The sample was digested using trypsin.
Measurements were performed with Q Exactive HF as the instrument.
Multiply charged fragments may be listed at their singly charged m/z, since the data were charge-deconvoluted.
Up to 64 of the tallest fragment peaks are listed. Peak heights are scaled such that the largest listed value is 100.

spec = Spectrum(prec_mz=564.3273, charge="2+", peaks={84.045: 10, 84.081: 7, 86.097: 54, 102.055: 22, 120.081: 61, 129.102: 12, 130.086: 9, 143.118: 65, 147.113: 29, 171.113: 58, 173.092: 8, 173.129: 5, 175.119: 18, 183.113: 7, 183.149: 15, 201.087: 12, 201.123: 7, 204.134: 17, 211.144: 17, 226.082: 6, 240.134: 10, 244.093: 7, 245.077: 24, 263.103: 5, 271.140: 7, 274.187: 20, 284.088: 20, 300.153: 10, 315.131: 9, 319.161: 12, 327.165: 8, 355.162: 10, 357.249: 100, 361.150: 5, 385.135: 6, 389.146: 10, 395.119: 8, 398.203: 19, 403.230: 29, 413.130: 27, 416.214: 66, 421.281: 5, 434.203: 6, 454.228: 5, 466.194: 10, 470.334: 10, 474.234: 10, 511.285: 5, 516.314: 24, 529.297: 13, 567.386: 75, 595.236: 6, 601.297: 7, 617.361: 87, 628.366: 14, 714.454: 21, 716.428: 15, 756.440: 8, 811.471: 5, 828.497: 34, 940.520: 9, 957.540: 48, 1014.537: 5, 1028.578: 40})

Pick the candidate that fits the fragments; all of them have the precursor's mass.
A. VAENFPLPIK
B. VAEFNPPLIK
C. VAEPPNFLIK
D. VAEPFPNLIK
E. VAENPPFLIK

Choice A (VAENFPLPIK).

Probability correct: 99%
Identified fragments: 147.113 = y1, 357.249 = y3, 470.334 = y4, 567.386 = y5, 714.454 = y6, 828.497 = y7, 957.540 = y8, 1028.578 = y9, 171.113 = b2, 300.153 = b3, 129.102 = y1-H2O, 130.086 = y1-NH3, 811.471 = y7-NH3, 940.520 = y8-NH3, 143.118 = a2, 173.092 = internal-AE-CO, 183.149 = internal-PL-CO, 201.087 = internal-AE, 211.144 = internal-PL, 226.082 = internal-EN-H2O, 244.093 = internal-EN, 315.131 = internal-AEN, 421.281 = internal-PLPI, 84.045 = E-H2O immonium, 84.081 = K-NH3 immonium, 86.097 = L/I immonium, 102.055 = E immonium, 120.081 = F immonium